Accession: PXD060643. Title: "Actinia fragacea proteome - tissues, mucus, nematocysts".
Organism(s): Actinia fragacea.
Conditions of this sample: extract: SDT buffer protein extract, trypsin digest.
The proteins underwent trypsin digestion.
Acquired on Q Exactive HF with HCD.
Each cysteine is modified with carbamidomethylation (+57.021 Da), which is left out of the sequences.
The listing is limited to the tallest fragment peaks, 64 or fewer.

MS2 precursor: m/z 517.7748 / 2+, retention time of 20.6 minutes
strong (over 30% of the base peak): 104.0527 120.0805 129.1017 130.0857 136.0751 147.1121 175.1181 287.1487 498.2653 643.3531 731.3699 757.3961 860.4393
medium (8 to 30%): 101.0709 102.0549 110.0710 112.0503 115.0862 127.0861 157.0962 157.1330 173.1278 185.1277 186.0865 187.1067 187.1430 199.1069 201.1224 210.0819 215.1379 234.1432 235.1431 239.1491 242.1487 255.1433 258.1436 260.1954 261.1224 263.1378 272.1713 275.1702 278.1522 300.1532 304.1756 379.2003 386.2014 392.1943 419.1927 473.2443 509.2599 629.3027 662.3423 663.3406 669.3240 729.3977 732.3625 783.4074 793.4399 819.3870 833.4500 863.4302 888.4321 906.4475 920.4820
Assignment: FRPLENMK
P(correct): 98%
PTMs: none
Calculated monoisotopic mass: 1033.5379 Da
Precursor mass error: -2.7 ppm
Explained intensity: 51%
Bond coverage: 5 of 7
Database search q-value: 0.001
Cleavage: one end was not made by the enzyme
Matched peaks:
y1	147.1121
y2	278.1522
y3	392.1943
y4^2	261.1224
y6	731.3699
b2	304.1756
b5	643.3531
b6	757.3961
b6^2	379.2003
b7	888.4321
y1-H2O	129.1017
y1-NH3	130.0857
b2-NH3	287.1487
a6	729.3977
a7	860.4393
parent-NH3^2	509.2599
imm(E)	102.0549
imm(M)	104.0527
imm(F)	120.0805